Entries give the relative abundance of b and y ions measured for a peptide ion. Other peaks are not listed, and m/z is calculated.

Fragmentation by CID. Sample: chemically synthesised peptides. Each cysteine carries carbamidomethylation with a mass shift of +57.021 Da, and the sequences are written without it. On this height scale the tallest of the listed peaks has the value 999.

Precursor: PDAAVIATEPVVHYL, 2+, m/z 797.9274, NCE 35
#1 [284.124] 140 b3
#2 [295.165] 18 y2
#3 [355.161] 238 b4
#4 [432.224] 164 y3
#5 [454.230] 440 b5
#6 [479.256] 5 y8++
#7 [514.774] 6 y9++
#8 [531.293] 55 y4
#9 [567.314] 478 b6
#10 [620.850] 8 y11++
#11 [630.361] 27 y5
#12 [638.351] 358 b7
#13 [650.848] 189 b13++
#14 [656.369] 12 y12++
#15 [727.414] 926 y6
#16 [732.380] 295 b14++
#17 [739.398] 192 b8
#18 [749.401] 2 y14++
#19 [856.456] 259 y7
#20 [868.441] 316 b9
#21 [957.504] 734 y8
#22 [965.494] 16 b10
#23 [1028.541] 999 y9
#24 [1064.562] 41 b11
#25 [1141.625] 972 y10
#26 [1163.631] 158 b12
#27 [1240.694] 160 y11
#28 [1300.690] 34 b13
#29 [1311.731] 41 y12
#30 [1382.768] 33 y13
#31 [1463.753] 2 b14
#32 [1497.795] 8 y14

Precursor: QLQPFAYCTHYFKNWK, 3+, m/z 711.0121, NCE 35
#1 [224.121] 22 y3++
#2 [242.150] 15 b2
#3 [288.169] 1 y4++
#4 [333.192] 3 y2
#5 [370.208] 26 b3
#6 [443.235] 4 y6++
#7 [447.235] 10 y3
#8 [467.261] 2 b4
#9 [511.764] 6 y7++
#10 [562.288] 15 y8++
#11 [575.330] 14 y4
#12 [614.330] 3 b5
#13 [623.787] 2 b10++
#14 [642.303] 25 y9++
#15 [685.367] 5 b6
#16 [705.319] 152 b11++
#17 [722.398] 8 y5
#18 [723.835] 103 y10++
#19 [759.353] 80 y11++
#20 [832.888] 40 y12++
#21 [848.430] 6 b7
#22 [881.414] 999 y13++
#23 [885.462] 11 y6
#24 [899.922] 5 b14++
#25 [945.443] 222 y14++
#26 [992.962] 33 b15++
#27 [1001.985] 9 y15++
#28 [1008.461] 3 b8
#29 [1022.521] 4 y7
#30 [1109.508] 1 b9
#31 [1123.568] 3 y8
#32 [1246.567] 2 b10
#33 [1283.599] 1 y9
#34 [1446.662] 1 y10

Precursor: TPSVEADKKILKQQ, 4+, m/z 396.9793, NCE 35
#1 [147.076] 64 y1
#2 [199.108] 40 b2
#3 [202.119] 6 y3++
#4 [253.169] 4 y6+++
#5 [275.135] 13 y2
#6 [286.140] 5 b3
#7 [295.868] 62 y7+++
#8 [315.203] 32 y5++
#9 [334.210] 7 y8+++
#10 [357.201] 25 b10+++
#11 [357.889] 158 y9+++
#12 [379.250] 110 y6++
#13 [385.208] 194 b4
#14 [400.903] 5 y10+++
#15 [403.230] 16 y3
#16 [414.709] 11 b8++
#17 [437.594] 25 b12+++
#18 [443.298] 91 y7++
#19 [462.937] 394 y12+++
#20 [478.756] 131 b9++
#21 [480.280] 61 b13+++
#22 [495.287] 999 y13+++
#23 [500.811] 33 y8++
#24 [514.251] 36 b5
#25 [516.314] 44 y4
#26 [535.298] 10 b10++
#27 [536.330] 48 y9++
#28 [585.288] 13 b6
#29 [591.840] 27 b11++
#30 [600.851] 90 y10++
#31 [629.398] 14 y5
#32 [650.385] 26 y11++
#33 [655.888] 9 b12++
#34 [693.901] 16 y12++
#35 [700.315] 10 b7
#36 [742.428] 1 y13++
#37 [757.493] 5 y6
#38 [828.410] 3 b8
#39 [885.588] 2 y7

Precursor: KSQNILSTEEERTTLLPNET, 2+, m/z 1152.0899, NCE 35
#1 [344.193] 16 b3
#2 [363.151] 15 y3
#3 [458.236] 15 b4
#4 [460.204] 405 y4
#5 [571.320] 163 b5
#6 [573.288] 216 y5
#7 [587.309] 25 y10++
#8 [630.309] 17 b11++
#9 [684.404] 113 b6
#10 [686.372] 42 y6
#11 [708.360] 16 b12++
#12 [716.352] 13 y12++
#13 [771.436] 52 b7
#14 [787.420] 63 y7
#15 [809.408] 72 b14++
#16 [810.392] 18 y14++
#17 [865.950] 157 b15++
#18 [866.934] 14 y15++
#19 [872.484] 91 b8
#20 [888.467] 42 y8
#21 [922.492] 634 b16++
#22 [923.476] 32 y16++
#23 [980.497] 195 y17++
#24 [1001.526] 69 b9
#25 [1028.039] 133 b18++
#26 [1044.526] 396 y18++
#27 [1044.568] 396 y9
#28 [1092.561] 566 b19++
#29 [1130.569] 280 b10
#30 [1173.611] 136 y10
#31 [1259.611] 65 b11
#32 [1302.654] 96 y11
#33 [1415.713] 48 b12
#34 [1431.696] 134 y12
#35 [1516.760] 39 b13
#36 [1532.744] 135 y13
#37 [1617.808] 68 b14
#38 [1619.776] 277 y14
#39 [1730.892] 273 b15
#40 [1732.860] 210 y15
#41 [1843.976] 999 b16
#42 [1845.944] 105 y16
#43 [1959.987] 39 y17

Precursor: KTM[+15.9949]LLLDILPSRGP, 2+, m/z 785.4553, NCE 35
#1 [230.150] 10 b2
#2 [329.193] 17 y3
#3 [370.227] 11 y7++
#4 [377.185] 15 b3
#5 [416.225] 41 y4
#6 [416.236] 41 b7++
#7 [484.282] 12 y9++
#8 [490.269] 29 b4
#9 [513.278] 999 y5
#10 [529.320] 14 b9++
#11 [577.846] 9 b10++
#12 [597.366] 50 y11++
#13 [603.353] 106 b5
#14 [621.362] 24 b11++
#15 [626.362] 420 y6
#16 [699.413] 218 b12++
#17 [716.438] 196 b6
#18 [721.408] 72 y13++
#19 [727.924] 218 b13++
#20 [739.446] 669 y7
#21 [831.464] 316 b7
#22 [854.473] 498 y8
#23 [944.549] 183 b8
#24 [967.557] 481 y9
#25 [1057.633] 464 b9
#26 [1080.641] 166 y10
#27 [1154.685] 13 b10
#28 [1193.725] 98 y11
#29 [1241.717] 10 b11
#30 [1340.761] 53 y12
#31 [1441.808] 63 y13
#32 [1454.840] 7 b13

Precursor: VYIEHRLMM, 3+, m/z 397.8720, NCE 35
#1 [150.058] 51 y1
#2 [263.139] 111 b2
#3 [281.099] 16 y2
#4 [321.666] 14 b5++
#5 [344.175] 40 y5++
#6 [376.223] 85 b3
#7 [408.696] 29 y6++
#8 [456.259] 77 b7++
#9 [465.238] 999 y7++
#10 [505.266] 5 b4
#11 [521.779] 174 b8++
#12 [546.770] 655 y8++
#13 [550.284] 21 y4
#14 [642.325] 5 b5
#15 [687.343] 21 y5
#16 [798.426] 2 b6
#17 [816.385] 6 y6
#18 [911.510] 2 b7
#19 [929.470] 1 y7

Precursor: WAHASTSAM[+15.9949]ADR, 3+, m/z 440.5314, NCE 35
#1 [175.119] 187 y1
#2 [181.095] 29 y3++
#3 [198.095] 6 b3++
#4 [254.613] 377 y4++
#5 [258.124] 119 b2
#6 [277.130] 16 b5++
#7 [290.131] 539 y5++
#8 [290.146] 539 y2
#9 [327.653] 81 b6++
#10 [333.647] 255 y6++
#11 [361.183] 746 y3
#12 [371.169] 131 b7++
#13 [384.171] 183 y7++
#14 [395.183] 81 b3
#15 [406.688] 247 b8++
#16 [463.206] 47 y9++
#17 [466.220] 82 b4
#18 [480.206] 296 b9++
#19 [508.218] 999 y4
#20 [515.724] 43 b10++
#21 [531.735] 101 y10++
#22 [553.252] 64 b5
#23 [567.254] 280 y11++
#24 [573.238] 139 b11++
#25 [579.255] 238 y5
#26 [654.299] 148 b6
#27 [666.288] 105 y6
#28 [741.331] 141 b7
#29 [767.335] 16 y7
#30 [812.369] 127 b8
#31 [854.367] 3 y8
#32 [925.404] 3 y9
#33 [1145.468] 1 b11

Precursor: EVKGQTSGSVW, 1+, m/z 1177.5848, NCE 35
#1 [357.213] 3 b3
#2 [414.235] 35 b4
#3 [448.219] 8 y4
#4 [535.251] 25 y5
#5 [542.293] 130 b5
#6 [636.299] 51 y6
#7 [643.341] 90 b6
#8 [730.373] 90 b7
#9 [764.357] 30 y7
#10 [787.394] 86 b8
#11 [821.379] 125 y8
#12 [874.427] 213 b9
#13 [949.474] 593 y9
#14 [973.495] 999 b10
#15 [1048.542] 292 y10

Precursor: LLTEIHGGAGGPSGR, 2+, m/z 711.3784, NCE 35
#1 [227.175] 29 b2
#2 [232.140] 11 y2
#3 [301.156] 6 y7++
#4 [319.172] 11 y3
#5 [328.223] 33 b3
#6 [329.667] 5 y8++
#7 [358.178] 8 y9++
#8 [411.229] 34 b8++
#9 [416.225] 49 y4
#10 [426.707] 132 y10++
#11 [457.266] 166 b4
#12 [473.247] 96 y5
#13 [475.259] 5 b10++
#14 [483.249] 59 y11++
#15 [503.769] 10 b11++
#16 [530.268] 216 y6
#17 [547.771] 49 y12++
#18 [552.296] 98 b12++
#19 [570.350] 93 b5
#20 [595.812] 25 b13++
#21 [598.294] 476 y13++
#22 [601.305] 98 y7
#23 [624.323] 25 b14++
#24 [654.836] 76 y14++
#25 [658.327] 238 y8
#26 [715.348] 94 y9
#27 [764.430] 91 b7
#28 [821.452] 38 b8
#29 [852.407] 999 y10
#30 [892.489] 101 b9
#31 [949.510] 70 b10
#32 [965.491] 225 y11
#33 [1006.532] 52 b11
#34 [1094.534] 56 y12
#35 [1103.584] 10 b12
#36 [1190.616] 14 b13
#37 [1195.581] 88 y13
#38 [1247.638] 14 b14
#39 [1308.666] 1 y14

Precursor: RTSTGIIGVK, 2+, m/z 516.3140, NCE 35
#1 [147.113] 67 y1
#2 [246.181] 89 y2
#3 [252.132] 2 b5++
#4 [258.156] 20 b2
#5 [265.189] 1 y5++
#6 [303.203] 386 y3
#7 [308.674] 18 b6++
#8 [344.224] 9 y7++
#9 [345.188] 20 b3
#10 [365.216] 45 b7++
#11 [387.740] 5 y8++
#12 [393.727] 119 b8++
#13 [416.287] 293 y4
#14 [438.263] 11 y9++
#15 [443.261] 50 b9++
#16 [446.236] 40 b4
#17 [503.257] 119 b5
#18 [529.371] 18 y5
#19 [586.392] 57 y6
#20 [616.341] 526 b6
#21 [687.440] 32 y7
#22 [729.425] 551 b7
#23 [774.472] 47 y8
#24 [786.447] 999 b8
#25 [875.520] 95 y9
#26 [885.515] 898 b9